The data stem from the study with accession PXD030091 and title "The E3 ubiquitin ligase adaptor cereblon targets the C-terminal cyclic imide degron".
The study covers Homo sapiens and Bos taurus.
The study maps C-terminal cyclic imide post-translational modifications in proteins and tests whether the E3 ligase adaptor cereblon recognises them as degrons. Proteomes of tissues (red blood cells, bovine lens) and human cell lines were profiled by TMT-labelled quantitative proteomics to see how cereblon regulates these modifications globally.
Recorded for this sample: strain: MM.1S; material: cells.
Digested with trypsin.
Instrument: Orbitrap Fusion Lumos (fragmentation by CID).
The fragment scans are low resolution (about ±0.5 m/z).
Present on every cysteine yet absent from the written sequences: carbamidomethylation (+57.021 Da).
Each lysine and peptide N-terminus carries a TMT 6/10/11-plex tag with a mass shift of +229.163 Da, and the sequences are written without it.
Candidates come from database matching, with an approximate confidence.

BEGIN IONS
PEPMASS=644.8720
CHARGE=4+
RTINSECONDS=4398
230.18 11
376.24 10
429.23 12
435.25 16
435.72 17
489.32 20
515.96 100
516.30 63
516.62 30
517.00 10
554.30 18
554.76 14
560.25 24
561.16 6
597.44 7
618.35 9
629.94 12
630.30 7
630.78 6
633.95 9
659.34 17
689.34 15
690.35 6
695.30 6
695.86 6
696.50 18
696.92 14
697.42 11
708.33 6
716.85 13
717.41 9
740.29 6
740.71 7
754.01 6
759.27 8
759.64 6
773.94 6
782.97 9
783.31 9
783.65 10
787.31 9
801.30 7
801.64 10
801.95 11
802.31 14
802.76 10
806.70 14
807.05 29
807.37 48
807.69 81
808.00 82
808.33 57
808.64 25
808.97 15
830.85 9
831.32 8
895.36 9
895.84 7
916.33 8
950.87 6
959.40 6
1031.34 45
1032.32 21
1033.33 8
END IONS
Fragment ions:
mz,ion
376.24,y1+ +K
489.32,y2+ +L
618.35,y3+ +E
689.34,y4+ +A
717.41,y8++
773.94,y9++ +L
515.96,y9+++
830.85,y10++ +D
554.30,y10+++
895.36,y11++ +E
959.40,y12++ +Q
429.23,b2+ +AQ
560.25,b3+ +M
659.34,b4+ +V
787.31,b5+ +Q
916.33,b6+ +E
1031.34,b7+ +D
696.92,b14+++
807.05,b10-H2O++
561.16,b3+ iso1
690.35,y4+ iso1
1032.32,b7+ iso1
Likeliest peptide: AQMVQEDLEKTRAELK
Posterior probability: 0.99
Other contenders: none in contention
Calculated monoisotopic mass: 2575.4612 Da | Precursor error: -0.9 ppm | Bonds covered: 11 of 15 | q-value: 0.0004 | Residues the ladder does not order: A1-Q2, E9-R12